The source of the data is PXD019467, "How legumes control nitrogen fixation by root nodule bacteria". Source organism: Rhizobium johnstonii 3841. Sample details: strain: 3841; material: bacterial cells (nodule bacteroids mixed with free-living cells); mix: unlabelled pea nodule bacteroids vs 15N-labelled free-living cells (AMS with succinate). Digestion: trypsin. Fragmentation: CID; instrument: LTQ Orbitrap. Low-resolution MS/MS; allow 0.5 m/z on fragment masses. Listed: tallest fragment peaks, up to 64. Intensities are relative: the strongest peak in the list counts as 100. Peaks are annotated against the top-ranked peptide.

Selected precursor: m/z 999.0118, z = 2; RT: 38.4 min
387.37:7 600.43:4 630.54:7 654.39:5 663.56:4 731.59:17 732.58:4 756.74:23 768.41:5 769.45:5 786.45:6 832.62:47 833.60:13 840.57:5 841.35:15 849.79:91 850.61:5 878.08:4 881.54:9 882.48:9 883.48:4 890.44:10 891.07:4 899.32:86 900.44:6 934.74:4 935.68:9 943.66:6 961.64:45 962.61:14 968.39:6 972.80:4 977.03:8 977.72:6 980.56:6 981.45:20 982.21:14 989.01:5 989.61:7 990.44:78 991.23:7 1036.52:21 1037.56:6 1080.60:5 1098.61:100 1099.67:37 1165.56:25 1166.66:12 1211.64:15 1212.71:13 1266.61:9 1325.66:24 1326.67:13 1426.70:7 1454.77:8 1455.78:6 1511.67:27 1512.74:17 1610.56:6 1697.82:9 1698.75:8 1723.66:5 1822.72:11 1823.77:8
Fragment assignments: 387.37: y3+ | 630.54: y5+ | 731.59: y6+ | 832.62: y7+ | 961.64: y8+ | 1098.61: y9+ | 1211.64: y10+ | 1325.66: y11+ | 663.56: y11++ | 1454.77: y12+ | 1511.67: y13+ | 756.74: y13++ | 1697.82: y14+ | 849.79: y14++ | 786.45: b7+ | 1036.52: b9+ | 1165.56: b10+ | 1266.61: b11+ | 1610.56: b14+ | 1723.66: b15+ | 1822.72: b16+ | 943.66: y8-H2O+ | 1080.60: y9-H2O+ | 840.57: y14-H2O++ | 654.39: b6-H2O+ | 768.41: b7-H2O+ | 769.45: b7-NH3+ | 881.54: b8-H2O+ | 882.48: b8-NH3+ | 899.32: b8+ or y15++ | 990.44: p-H2O++ | 732.58: y6+ M+1 | 833.60: y7+ M+1 | 883.48: b8-NH3+ M+1 | 962.61: y8+ M+1 | 1037.56: b9+ M+1 | 1099.67: y9+ M+1 | 1166.66: b10+ M+1 | 1212.71: y10+ M+1 | 1326.67: y11+ M+1 | 1455.78: y12+ M+1 | 1512.74: y13+ M+1 | 1698.75: y14+ M+1 | 1823.77: b16+ M+1
Plausible peptides:
  TVVWGENIHETTNEIVR: 99%
PTMs: none
Precursor mass error: +3.8 ppm
Bond coverage: 13 of 16
Protein match: Transporter component protein (RL3686, Q1MD04)
Location: 5-21
Protein's organism: Rhizobium johnstonii
Observed mass: 1996.009 Da